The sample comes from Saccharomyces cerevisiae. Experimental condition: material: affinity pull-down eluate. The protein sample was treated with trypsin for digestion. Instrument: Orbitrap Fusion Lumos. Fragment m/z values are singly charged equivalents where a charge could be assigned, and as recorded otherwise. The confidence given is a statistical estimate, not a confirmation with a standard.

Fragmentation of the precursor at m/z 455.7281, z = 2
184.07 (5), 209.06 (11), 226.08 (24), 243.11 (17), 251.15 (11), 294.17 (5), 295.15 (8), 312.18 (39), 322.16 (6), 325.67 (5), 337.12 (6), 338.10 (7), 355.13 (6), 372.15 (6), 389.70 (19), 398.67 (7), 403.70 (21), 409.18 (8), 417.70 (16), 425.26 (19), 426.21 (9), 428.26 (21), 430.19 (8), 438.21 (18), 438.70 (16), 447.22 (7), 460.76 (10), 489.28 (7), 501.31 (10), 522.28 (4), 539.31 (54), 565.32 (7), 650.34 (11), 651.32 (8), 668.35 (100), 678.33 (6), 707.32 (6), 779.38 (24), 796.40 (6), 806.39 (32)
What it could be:
1. NQENIHR (confidence 99%)
Modified residues: none; Chemical formula: C36H59N15O13; Share of listed intensity explained: 61%; Backbone bonds with an ion: 5 of 6; Protein: Clathrin heavy chain (CHC1, P22137); Taxon: Saccharomyces cerevisiae
Marked peaks:
184.07 5 unassigned
209.06 11 unassigned
226.08 24 b2-NH3
243.11 17 b2
251.15 11 int(IH)
294.17 5 y2-H2O
295.15 8 y2-NH3
312.18 39 y2
322.16 6 unassigned
325.67 5 y5-H2O 2+
337.12 6 unassigned
338.10 7 unassigned
355.13 6 b3-NH3
372.15 6 b3
389.70 19 y6-H2O 2+
398.67 7 unassigned
403.70 21 unassigned
409.18 8 unassigned
417.70 16 unassigned
425.26 19 y3
426.21 9 unassigned
428.26 21 unassigned
430.19 8 unassigned
438.21 18 unassigned
438.70 16 unassigned
447.22 7 precursor-NH3 2+
460.76 10 unassigned
489.28 7 unassigned
501.31 10 unassigned
522.28 4 y4-NH3
539.31 54 y4
565.32 7 unassigned
650.34 11 y5-H2O
651.32 8 y5-NH3
668.35 100 y5
678.33 6 unassigned
707.32 6 unassigned
779.38 24 y6-NH3
796.40 6 y6
806.39 32 unassigned